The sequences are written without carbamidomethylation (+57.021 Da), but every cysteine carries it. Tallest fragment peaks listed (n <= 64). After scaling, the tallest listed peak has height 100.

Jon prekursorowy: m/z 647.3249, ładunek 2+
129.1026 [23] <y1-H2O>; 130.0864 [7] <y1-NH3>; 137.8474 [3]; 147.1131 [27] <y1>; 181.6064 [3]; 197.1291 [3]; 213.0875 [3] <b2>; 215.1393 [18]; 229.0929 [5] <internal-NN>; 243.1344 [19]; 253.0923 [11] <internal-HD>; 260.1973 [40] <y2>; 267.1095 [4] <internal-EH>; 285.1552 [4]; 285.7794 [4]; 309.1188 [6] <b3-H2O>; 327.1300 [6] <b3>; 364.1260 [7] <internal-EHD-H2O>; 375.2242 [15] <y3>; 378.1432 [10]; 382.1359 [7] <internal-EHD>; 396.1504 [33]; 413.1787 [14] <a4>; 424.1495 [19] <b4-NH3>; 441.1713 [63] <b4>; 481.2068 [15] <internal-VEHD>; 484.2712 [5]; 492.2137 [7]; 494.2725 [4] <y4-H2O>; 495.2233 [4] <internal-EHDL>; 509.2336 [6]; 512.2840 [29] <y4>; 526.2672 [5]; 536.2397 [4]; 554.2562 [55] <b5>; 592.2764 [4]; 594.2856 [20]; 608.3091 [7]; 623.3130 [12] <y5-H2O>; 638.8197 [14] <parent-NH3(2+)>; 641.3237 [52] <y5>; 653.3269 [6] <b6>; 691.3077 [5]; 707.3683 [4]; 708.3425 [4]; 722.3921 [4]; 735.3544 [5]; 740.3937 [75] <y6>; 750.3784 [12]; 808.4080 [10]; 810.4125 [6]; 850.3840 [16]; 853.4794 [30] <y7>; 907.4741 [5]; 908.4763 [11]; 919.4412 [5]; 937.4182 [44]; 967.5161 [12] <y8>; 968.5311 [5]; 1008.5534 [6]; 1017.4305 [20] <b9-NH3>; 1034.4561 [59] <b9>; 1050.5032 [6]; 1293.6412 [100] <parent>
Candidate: [-17.0265]-QTNNLVEHDLK
Probability: 99%
Modified residues: cyclisation to pyroglutamate on the N-terminus
Intensity explained: 71%
Bond coverage: 9 of 10
Precursor neutral mass: 1292.635 Da
Order not shown by the fragments: Q1-T2

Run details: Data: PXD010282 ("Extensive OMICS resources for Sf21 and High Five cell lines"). Species in the dataset: Spodoptera frugiperda and Trichoplusia ni. Proteolytic enzyme: trypsin. Charge deconvolution was applied to those fragments whose charge was readable.